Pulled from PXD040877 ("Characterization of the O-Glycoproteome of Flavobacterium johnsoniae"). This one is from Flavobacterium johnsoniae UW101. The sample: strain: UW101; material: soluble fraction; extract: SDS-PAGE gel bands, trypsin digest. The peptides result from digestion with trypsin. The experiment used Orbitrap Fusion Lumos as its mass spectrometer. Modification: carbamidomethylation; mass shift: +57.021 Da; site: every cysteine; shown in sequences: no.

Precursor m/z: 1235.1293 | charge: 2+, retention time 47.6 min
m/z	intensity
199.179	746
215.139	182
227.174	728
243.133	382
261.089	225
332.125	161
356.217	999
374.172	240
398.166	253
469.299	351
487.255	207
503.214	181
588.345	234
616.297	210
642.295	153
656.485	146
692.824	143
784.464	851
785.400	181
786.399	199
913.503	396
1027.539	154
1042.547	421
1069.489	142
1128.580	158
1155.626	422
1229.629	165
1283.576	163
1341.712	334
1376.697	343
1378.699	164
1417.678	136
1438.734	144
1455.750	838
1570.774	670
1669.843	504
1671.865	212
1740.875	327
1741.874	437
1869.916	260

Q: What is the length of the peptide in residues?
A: Length: 21 residues.

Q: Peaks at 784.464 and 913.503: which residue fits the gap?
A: A difference of 129.039 is observed; it matches glutamate (E), residue mass 129.043.

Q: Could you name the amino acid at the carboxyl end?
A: Lysine (K)

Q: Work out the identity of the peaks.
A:
588.345,y5
784.464,y7 +PV
913.503,y8 +E
1042.547,y9 +E
1155.626,y10 +I
1341.712,y11 +W
1455.750,y12 +N
1570.774,y13 +D
1669.843,y14 +V
1740.875,y15 +A
1869.916,y16 +E
227.174,b2 +II
356.217,b3 +E
469.299,b4 +L
1438.734,y12-NH3
199.179,a2
215.139,internal IE-CO
243.133,internal IE
261.089,internal ME
332.125,internal MEA
374.172,internal ELM
487.255,internal IELM
503.214,internal ELME
1741.874,y15 13C

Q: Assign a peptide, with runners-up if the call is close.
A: IIELMEAVDNWIEEPVRDVAK - 99%

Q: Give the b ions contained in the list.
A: b2, b3 and b4.

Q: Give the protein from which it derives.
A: Elongation factor Tu (tuf, A5FIJ9), residues 189 to 209.